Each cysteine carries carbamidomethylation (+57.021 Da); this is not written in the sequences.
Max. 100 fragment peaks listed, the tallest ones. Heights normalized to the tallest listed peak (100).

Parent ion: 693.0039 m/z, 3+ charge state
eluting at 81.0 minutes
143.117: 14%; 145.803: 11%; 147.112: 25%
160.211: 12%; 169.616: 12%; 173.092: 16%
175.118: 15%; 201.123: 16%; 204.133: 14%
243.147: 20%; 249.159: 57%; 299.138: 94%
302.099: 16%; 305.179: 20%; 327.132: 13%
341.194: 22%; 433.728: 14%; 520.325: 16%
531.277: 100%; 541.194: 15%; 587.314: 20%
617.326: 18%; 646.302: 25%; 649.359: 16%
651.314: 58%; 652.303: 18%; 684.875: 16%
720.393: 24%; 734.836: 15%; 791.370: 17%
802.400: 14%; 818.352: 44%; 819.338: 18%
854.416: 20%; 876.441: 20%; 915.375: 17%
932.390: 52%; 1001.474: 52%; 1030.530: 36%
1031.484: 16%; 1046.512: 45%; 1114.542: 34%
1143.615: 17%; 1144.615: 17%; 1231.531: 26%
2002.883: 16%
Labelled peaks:
- 147.112: y1
- 201.123: y2-NH3
- 299.138: a2
- 305.179: y3
- 327.132: b2
- 531.277: y5
- 646.302: y6
- 818.352: y8
- 915.375: y9-NH3
- 932.390: y9
- 1031.484: y10
- 1046.512: b9
- 1231.531: y12
Leading candidate: YYGLLHVEAVNGDDPESAK, probability 0.99
Modifications: none
Precursor error: +4.7 ppm
Matched intensity: 41%
Bonds covered: 9 of 18
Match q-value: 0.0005
Measured neutral mass: 2075.990 Da

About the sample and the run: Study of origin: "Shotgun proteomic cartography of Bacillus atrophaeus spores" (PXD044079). Source species: Bacillus atrophaeus ATCC 9372. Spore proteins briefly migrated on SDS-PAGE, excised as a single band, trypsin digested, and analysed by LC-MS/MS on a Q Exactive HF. Sample conditions: strain: ATCC 9372; material: spores; extract: SDS-PAGE single band, trypsin digest. The protease here was trypsin. What were the spectra measured on? Q Exactive HF.